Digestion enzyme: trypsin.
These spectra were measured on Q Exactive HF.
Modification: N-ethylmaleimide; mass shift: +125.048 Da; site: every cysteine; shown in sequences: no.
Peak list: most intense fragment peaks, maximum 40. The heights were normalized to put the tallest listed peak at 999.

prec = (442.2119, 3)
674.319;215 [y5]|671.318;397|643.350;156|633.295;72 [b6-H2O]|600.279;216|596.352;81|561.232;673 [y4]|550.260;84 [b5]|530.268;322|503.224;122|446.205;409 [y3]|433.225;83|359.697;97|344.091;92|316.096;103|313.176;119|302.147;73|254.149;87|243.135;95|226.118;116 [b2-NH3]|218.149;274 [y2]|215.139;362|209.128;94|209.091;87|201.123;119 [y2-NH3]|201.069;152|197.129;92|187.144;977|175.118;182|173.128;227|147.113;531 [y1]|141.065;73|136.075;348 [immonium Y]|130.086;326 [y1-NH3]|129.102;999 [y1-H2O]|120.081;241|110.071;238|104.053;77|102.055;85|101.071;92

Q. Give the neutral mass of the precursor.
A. 1323.614 Da, i.e. (m/z − 1.00728) × 3.

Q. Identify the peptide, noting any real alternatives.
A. NKYSGTLDCAK [very strong]